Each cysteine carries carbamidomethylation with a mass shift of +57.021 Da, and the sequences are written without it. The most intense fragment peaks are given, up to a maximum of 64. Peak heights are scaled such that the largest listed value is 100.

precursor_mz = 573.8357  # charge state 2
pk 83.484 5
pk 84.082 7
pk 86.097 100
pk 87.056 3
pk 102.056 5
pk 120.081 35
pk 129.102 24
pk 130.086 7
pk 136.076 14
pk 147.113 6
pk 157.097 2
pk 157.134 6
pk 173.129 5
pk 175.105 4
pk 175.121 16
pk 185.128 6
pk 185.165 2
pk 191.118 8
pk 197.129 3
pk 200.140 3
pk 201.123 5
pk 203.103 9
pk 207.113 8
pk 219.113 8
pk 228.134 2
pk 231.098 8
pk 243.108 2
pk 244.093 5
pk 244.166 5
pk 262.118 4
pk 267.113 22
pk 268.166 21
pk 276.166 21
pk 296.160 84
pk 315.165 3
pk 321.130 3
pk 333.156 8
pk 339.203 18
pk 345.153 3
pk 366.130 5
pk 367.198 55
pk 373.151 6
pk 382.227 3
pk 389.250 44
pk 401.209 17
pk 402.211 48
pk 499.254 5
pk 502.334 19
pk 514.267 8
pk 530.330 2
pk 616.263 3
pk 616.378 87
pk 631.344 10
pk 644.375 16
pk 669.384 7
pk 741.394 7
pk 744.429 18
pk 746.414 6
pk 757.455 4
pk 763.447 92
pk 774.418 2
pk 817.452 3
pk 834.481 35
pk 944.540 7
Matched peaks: 86.097 (Imm-L/I), 763.447 (y6+), 616.378 (y5+), 296.160 (b3-NH3+), 367.198 (b4-NH3+), 389.250 (y3+), 834.481 (y7+), 120.081 (Imm-F), 276.166 (y2+), 502.334 (y4+), 175.121 (y1+), 219.113 (internal-AF), 333.156 (internal-AFN), 514.267 (b5-NH3+), 191.118 (internal-AF-CO), 741.394 (b7-NH3+), 185.128 (internal-AL), 746.414 (y6-NH3+), 157.134 (internal-AL-CO), 262.118 (internal-FN), 87.056 (Imm-N), 382.227 (y6++), 200.140 (internal-NI-CO), 817.452 (y7-NH3+), 228.134 (internal-NI)
Suggested sequence: QALAFNIITR - almost certain, 99%
Mods: none; Calculated monoisotopic mass: 1145.6557 Da; Precursor error: +1.0 ppm; Cleavages seen: 7 of 9; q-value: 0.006

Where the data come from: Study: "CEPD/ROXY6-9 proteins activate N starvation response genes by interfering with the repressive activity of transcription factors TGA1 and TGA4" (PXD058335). Sampled organism(s): Arabidopsis thaliana. The sample: strain: Col-0; material: root; treatment: biotin 150 µM, 1 h; extract: streptavidin pull-down of biotinylated proteins. Protease for the digest: trypsin. MS used: Q Exactive HF. Note that fragments of known charge are reported as if singly charged.